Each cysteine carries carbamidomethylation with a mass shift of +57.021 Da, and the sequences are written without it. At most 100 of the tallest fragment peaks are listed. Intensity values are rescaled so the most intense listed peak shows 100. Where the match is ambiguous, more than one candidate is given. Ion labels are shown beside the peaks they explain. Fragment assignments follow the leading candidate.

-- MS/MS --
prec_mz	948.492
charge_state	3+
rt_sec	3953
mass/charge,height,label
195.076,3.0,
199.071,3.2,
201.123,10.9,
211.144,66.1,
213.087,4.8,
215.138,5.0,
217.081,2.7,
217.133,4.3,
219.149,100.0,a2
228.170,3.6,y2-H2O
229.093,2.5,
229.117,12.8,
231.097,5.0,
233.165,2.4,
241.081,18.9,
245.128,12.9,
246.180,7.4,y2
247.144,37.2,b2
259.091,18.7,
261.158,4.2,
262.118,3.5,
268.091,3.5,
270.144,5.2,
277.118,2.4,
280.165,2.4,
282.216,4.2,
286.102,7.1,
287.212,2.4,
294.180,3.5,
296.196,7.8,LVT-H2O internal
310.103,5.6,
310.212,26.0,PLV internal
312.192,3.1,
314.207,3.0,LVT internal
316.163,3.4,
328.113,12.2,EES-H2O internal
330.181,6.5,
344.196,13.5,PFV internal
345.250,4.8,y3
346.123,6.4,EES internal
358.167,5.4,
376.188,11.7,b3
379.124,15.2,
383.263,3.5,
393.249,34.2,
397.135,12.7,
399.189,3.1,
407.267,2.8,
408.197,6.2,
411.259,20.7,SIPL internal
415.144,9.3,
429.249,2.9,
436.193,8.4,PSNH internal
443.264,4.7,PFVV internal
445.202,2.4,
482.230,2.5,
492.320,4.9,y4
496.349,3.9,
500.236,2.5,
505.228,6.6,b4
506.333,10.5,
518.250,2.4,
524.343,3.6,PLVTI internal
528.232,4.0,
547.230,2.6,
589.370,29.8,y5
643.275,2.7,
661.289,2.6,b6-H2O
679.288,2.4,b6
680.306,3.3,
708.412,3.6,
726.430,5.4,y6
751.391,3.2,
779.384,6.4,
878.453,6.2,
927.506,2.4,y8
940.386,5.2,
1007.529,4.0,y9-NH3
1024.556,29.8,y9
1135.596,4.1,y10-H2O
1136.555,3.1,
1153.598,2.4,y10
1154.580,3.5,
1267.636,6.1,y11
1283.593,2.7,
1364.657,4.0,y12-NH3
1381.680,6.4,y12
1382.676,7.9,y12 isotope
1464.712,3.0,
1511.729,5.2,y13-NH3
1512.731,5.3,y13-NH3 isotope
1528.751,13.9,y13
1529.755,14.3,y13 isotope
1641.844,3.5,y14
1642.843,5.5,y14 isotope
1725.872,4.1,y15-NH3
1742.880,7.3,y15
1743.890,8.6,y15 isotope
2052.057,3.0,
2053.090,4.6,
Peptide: FVEESSIPLVTIFNNEPSNHPFVVK
Probability correct: 99%
Modifications: none
Chemical formula: C132H199N31O39
Theoretical neutral mass: 2842.4541 Da
Intensity explained: 53%
Bond coverage: 17 of 24
Measured neutral mass: 2842.454 Da
Order not shown by the fragments: F1-V2, I7-V10, S18-N19, V24-K25

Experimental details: Proteolysis was carried out with trypsin. Fragmentation | HCD.